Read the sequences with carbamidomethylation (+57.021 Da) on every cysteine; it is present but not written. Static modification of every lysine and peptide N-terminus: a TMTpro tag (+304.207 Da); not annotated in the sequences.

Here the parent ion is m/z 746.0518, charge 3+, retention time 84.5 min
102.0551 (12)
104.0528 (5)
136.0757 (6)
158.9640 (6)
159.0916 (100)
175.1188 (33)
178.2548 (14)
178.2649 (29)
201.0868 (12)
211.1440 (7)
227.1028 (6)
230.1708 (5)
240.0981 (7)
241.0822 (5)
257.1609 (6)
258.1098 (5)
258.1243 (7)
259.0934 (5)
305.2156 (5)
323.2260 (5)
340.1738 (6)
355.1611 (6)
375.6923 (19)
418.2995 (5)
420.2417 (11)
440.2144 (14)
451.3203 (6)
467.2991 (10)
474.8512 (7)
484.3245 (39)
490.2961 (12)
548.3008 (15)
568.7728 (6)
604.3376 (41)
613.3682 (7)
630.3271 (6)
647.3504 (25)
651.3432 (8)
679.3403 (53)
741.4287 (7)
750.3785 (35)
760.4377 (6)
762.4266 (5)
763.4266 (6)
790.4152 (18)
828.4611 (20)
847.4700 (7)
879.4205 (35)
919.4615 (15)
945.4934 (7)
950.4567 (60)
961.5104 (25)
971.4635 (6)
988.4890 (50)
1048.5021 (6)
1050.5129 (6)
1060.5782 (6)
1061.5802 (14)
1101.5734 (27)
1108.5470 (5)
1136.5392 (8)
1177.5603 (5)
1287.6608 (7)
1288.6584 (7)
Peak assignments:
175.1188	y1 +R
647.3504	y5
760.4377	y6 +L
847.4700	y7 +S
961.5104	y8 +N
1060.5782	y9 +V
490.2961	b2 +GQ
604.3376	b3 +N
790.4152	b4 +W
919.4615	b5 +E
1048.5021	b6 +E
630.3271	y5-17
762.4266	a4
102.0551	E immonium
159.0916	W immonium
305.2156	intact tag
Peptide: GQNWEEQVNSLPEVFR (0.99)
Mods: only the fixed ones
Elemental formula: C93[13C]7H151N25[15N]2O31
Calculated mass: 2235.1245 Da
Matched intensity: 33%
Bonds covered: 11 of 15
Source protein: Protein-L-histidine N-pros-methyltransferase (Mettl9, Q9EPL4)
Protein's organism: Mus musculus
Measured neutral mass: 2235.134 Da

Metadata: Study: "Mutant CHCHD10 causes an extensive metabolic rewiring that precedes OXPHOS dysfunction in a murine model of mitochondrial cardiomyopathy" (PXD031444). Sample from Mus musculus. Recorded for this sample: material: heart. Protein cleavage by trypsin. Which instrument and fragmentation? Orbitrap Fusion Lumos and HCD.